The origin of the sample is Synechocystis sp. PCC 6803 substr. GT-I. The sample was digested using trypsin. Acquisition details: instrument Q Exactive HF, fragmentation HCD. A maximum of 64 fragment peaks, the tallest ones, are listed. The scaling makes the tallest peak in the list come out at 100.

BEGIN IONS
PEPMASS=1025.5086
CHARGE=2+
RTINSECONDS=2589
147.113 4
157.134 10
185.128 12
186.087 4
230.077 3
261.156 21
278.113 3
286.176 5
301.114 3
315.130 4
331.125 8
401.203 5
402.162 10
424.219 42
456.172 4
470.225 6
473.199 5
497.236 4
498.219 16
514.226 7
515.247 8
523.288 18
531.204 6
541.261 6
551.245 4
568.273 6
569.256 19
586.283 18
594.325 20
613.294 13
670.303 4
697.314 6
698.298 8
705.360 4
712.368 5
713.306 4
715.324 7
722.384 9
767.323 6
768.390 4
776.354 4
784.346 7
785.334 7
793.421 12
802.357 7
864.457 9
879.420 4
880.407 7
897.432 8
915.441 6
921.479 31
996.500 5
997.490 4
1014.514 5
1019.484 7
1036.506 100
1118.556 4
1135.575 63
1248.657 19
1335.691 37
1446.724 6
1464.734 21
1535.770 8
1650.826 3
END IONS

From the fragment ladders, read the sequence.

Precursor (2+) at m/z 1025.5086: neutral mass 2049.003 Da.

y ions in order from the C-terminus, measured from water plus a proton (19.018):
y1 147.113: +128.095 = K
y2 261.156: +114.043 = N
y3 424.219: +163.063 = Y
y4 523.288: +99.069 = V
y5 594.325: +71.037 = A
y6 722.384: +128.059 = Q
y7 793.421: +71.037 = A
y8 864.457: +71.036 = A
y9 921.479: +57.022 = G
y10 1036.506: +115.027 = tentatively D
y11 1135.575: +99.069 = V
y12 1248.657: +113.082 = L/I
y13 1335.691: +87.034 = S
y14 1464.734: +129.043 = tentatively E
y15 1535.770: +71.036 = A
What remains between the final y ion and the whole peptide (MH+)? 514.24 = an open gap

b ladder (N-terminus first), start = proton (1.007):
b2 185.128: +184.121 = perhaps A + L/I (order unknown)
b3 286.176: +101.048 = T
b4 401.203: +115.027 = D
b5 515.247: +114.044 = N
b6 586.283: +71.036 = A
b7 715.324: +129.041 = tentatively E
b8 802.357: +87.033 = S
b9 915.441: +113.084 = L/I
b10 1014.514: +99.073 = V

The steps fix [184.121 Da]TDNA[129.041 Da]SLV[115.027 Da]GAAQAVYNK, where a mass stands for residues that they leave open. L = Leu or Ile.

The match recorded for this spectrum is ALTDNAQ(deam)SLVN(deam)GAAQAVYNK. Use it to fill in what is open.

AL accounts for the 184.121 gap (calc. 184.121).
Q(deam) accounts for the 129.041 gap (calc. 129.043).
N(deam) accounts for the 115.027 gap (calc. 115.027).
Whole peptide: calculated 2049.001 Da, measured 2049.003.

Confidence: 99%
Labelled peaks: 147.113 is y1+; 261.156 is y2+; 424.219 is y3+; 523.288 is y4+; 594.325 is y5+; 722.384 is y6+; 793.421 is y7+; 864.457 is y8+; 921.479 is y9+; 1036.506 is y10+; 1135.575 is y11+; 1248.657 is y12+; 1335.691 is y13+; 1464.734 is y14+; 1535.770 is y15+; 768.390 is y15++; 185.128 is b2+; 286.176 is b3+; 401.203 is b4+; 515.247 is b5+; 586.283 is b6+; 715.324 is b7+; 802.357 is b8+; 915.441 is b9+; 1014.514 is b10+; 705.360 is y6-NH3+; 1019.484 is y10-NH3+; 1118.556 is y11-NH3+; 1446.724 is y14-H2O+; 497.236 is b5-H2O+; 498.219 is b5-NH3+; 568.273 is b6-H2O+; 569.256 is b6-NH3+; 697.314 is b7-H2O+; 698.298 is b7-NH3+; 784.346 is b8-H2O+; 785.334 is b8-NH3+; 897.432 is b9-H2O+; 996.500 is b10-H2O+; 997.490 is b10-NH3+; 157.134 is a2+; 186.087 is internal-NA; 230.077 is internal-DN; 278.113 is internal-YN; 301.114 is internal-DNA; 315.130 is internal-NAQ(deam); 331.125 is internal-TDN; 402.162 is internal-TDNA